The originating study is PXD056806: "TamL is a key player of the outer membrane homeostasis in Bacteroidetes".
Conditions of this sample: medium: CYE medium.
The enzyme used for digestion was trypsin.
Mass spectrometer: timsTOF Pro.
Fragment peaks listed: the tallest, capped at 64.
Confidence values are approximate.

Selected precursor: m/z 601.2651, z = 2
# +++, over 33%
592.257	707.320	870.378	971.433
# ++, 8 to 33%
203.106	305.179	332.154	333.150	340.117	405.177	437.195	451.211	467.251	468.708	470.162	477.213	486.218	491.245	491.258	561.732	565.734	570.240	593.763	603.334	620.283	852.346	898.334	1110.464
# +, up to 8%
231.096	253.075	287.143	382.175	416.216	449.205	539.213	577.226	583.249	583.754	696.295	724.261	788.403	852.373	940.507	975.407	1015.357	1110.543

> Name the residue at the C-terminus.
K, that is, lysine.

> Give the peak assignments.
203.106 a2 | 231.096 b2 | 305.179 y3 | 416.216 y4-H2O | 477.213 y9-H2O(2+) | 486.218 y9(2+) | 491.245 y5 | 592.257 precursor-H2O(2+) | 620.283 y6 | 707.320 y7 | 852.373 y8-H2O | 870.378 y8 | 971.433 y9

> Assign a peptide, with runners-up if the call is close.
TETYSEGESAK
Chance of being right: 99%

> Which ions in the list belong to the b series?
b2.

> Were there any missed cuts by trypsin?
Zero missed sites.

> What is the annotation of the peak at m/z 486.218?
Peak at m/z 486.218, assigned y9(2+): the last 9 residues (TYSEGESAK), charge 2+.